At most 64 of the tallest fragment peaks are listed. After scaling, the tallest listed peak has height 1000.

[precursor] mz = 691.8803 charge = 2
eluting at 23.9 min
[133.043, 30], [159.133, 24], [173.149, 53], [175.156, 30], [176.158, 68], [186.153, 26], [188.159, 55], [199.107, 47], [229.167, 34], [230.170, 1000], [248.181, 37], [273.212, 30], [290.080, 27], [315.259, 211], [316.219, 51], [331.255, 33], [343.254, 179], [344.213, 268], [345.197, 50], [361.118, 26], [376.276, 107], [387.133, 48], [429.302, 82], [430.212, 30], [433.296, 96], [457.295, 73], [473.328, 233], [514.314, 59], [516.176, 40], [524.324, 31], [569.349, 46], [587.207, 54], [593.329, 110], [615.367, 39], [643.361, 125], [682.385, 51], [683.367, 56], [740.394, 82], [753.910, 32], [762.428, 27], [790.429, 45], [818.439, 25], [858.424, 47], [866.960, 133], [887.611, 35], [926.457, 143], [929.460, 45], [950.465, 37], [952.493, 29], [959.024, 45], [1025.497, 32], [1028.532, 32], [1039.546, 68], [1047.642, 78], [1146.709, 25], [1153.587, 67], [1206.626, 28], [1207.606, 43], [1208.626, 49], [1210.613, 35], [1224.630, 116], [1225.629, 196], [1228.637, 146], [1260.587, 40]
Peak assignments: y1 +K(+229.16) 376.276; y2 +G 433.296; y3 +C(+57.02) 593.329; y4 +F 740.394; y6 +GE 926.457; y7 +I 1039.546; b1 +(+229.16)-N 344.213; b2 +I 457.295; b3 +G 514.314; b4 +E 643.361; b5 +F 790.429; b6 +C(+57.02) 950.465; a1 316.219; a2 429.302; a4 615.367; p-NH3 2+ 683.367; imm C(cam) 133.043; cleaved tag 230.170
What it could be:
1) (+229.16)-NIGEFC(+57.02)GK(+229.16), 0.99
Precursor mass error: +2.2 ppm
Intensity explained: 47%
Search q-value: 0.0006
From protein: Complement C1r subcomponent (C1R, P00736)
Position in protein: 263-270
Neutral mass: 1381.746 Da

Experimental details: The sample was obtained from Homo sapiens. Sample details: material: vitreous humor. The protease used was trypsin. Instrument: Orbitrap Exploris 480, HCD.